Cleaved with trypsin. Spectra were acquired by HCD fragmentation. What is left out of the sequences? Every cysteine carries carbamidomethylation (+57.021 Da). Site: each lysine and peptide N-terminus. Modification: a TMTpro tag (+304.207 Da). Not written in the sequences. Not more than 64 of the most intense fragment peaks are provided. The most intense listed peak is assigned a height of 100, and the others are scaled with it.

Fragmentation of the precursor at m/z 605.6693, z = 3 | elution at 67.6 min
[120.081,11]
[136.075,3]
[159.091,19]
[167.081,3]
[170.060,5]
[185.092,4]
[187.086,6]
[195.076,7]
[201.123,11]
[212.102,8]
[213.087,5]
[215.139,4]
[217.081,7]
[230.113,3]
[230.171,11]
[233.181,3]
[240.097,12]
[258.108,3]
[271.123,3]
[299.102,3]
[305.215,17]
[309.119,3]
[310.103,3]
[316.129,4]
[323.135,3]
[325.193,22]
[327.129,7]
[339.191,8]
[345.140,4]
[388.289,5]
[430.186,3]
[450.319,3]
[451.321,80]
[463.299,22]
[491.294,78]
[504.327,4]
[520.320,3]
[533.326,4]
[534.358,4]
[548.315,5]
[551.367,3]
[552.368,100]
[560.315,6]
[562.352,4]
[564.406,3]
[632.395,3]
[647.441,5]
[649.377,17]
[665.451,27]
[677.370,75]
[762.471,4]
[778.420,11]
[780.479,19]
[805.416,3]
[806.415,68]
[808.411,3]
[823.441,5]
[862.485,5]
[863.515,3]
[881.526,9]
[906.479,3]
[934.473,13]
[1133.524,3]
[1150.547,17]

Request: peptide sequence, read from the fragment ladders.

Precursor (3+) at m/z 605.6693: neutral mass 1813.986 Da.

With water plus a proton (19.018) as the starting point, the y ladder from the C-terminus reads:
y1 451.321: +432.303 = K(+304.21)
y2 552.368: +101.047 = T
y3 665.451: +113.083 = L/I
y4 780.479: +115.028 = D
y5 881.526: +101.047 = T
Delta (MH+ - last y): 933.47 = an open gap

b series, read from the N-terminus, beginning at a proton (1.007):
b1 491.294: +490.287 = W with the terminal +304.21
b2 677.370: +186.076 = W
b3 806.415: +129.045 = E
b4 934.473: +128.058 = Q
b6 1150.547: +216.074 = perhaps D + T, or E + S (order unknown)
What remains between the final b ion and the whole peptide (MH+, less water)? 646.44 = an open gap

The match is the peptide WWEQTDLTK. Its calculated mass is 1813.986 Da. Caveat: nothing in these steps tells L from I.

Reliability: 0.99
Labelled peaks: y2 = 552.368, y1 = 451.321, b1 = 491.294, b2 = 677.370, b3 = 806.415, y3 = 665.451, a1 = 463.299, y4 = 780.479, immonium W = 159.091, a2 = 649.377, cleaved tag = 305.215, b6 = 1150.547, b4 = 934.473, internal EQ-H2O = 240.097, a3 = 778.420, y5 = 881.526, internal QT-H2O = 212.102, internal TD = 217.081, internal QTD-H2O = 327.129, y3-H2O = 647.441, y4-H2O = 762.471, y2-H2O = 534.358, internal QTD = 345.140, internal WE = 316.129, internal LT = 215.139, internal EQ = 258.108, a4 = 906.479, y5-H2O = 863.515, b6-NH3 = 1133.524, internal QT = 230.113